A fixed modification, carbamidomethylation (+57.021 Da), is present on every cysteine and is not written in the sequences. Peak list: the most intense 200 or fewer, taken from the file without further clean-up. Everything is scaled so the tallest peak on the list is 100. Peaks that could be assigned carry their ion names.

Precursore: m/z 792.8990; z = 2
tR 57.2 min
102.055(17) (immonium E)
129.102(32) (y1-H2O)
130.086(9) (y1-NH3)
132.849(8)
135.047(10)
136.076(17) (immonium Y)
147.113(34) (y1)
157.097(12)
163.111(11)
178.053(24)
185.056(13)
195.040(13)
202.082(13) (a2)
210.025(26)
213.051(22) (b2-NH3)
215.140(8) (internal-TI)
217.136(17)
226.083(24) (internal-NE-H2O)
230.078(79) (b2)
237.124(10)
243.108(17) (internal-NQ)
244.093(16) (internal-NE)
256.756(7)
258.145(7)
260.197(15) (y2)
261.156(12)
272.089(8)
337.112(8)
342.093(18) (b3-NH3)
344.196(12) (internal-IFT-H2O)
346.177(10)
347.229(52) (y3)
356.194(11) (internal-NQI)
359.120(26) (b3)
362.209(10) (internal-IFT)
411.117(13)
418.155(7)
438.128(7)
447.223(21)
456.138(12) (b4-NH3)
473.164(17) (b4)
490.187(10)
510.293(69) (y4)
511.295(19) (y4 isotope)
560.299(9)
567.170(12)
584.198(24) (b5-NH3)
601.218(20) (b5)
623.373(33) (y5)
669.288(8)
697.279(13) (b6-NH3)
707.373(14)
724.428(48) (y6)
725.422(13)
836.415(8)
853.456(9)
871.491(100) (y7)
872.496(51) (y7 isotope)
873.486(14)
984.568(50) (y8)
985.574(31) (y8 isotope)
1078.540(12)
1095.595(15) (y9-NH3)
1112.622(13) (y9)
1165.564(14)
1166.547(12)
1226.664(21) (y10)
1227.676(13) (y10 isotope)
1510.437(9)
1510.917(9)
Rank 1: DNENQIFTIYSIK
Reliability: confident, 99%
Monoisotopic mass: 1583.7831 Da
Matched intensity: 71%
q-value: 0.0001
Neutral mass: 1583.783 Da

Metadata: The digest was prepared with trypsin. Which instrument and fragmentation? Q Exactive and HCD.